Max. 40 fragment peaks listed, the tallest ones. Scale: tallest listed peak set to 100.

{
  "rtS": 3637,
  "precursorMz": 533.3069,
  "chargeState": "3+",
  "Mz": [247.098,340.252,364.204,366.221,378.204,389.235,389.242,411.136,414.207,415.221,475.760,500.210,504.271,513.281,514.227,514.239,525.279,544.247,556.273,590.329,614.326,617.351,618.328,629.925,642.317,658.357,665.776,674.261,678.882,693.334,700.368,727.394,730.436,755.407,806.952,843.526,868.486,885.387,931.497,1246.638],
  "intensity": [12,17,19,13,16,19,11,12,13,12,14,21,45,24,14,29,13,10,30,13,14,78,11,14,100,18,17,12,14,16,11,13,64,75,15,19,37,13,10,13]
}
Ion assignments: y3 +LEK 389.24; y4 +D 504.27; y5 +I 617.35; y6 +I 730.44; y7 +L 843.53; b4 414.21; b5 +V 513.28; b6 +E 642.32; b7 +L 755.41; b7(2+) 378.20; b8 +L 868.49; a6 614.33
ID: ARDAVELLIIDLEK
Certainty: firm, 99%
Molecular formula: C71H124N18O23 | Calculated monoisotopic mass: 1596.9087 Da | Share of listed intensity explained: 54% | Protein match: Archaeal histone A (NEF87_000915, A0ABY6HML1) | Position in protein: 26-39 | Organism: Candidatus Lokiarchaeum | Measured neutral mass: 1596.899 Da | Specificity: one end was not made by the enzyme

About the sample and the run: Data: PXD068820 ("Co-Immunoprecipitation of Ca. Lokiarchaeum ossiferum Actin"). Sampled organism(s): Candidatus Lokiarchaeum ossiferum. Conditions of this sample: material: formaldehyde-crosslinked cell lysate; treatment: anti-Lokiactin antibody pull-down; extract: immunoprecipitation, on-bead digest. Proteins were digested with trypsin. Which instrument? timsTOF HT.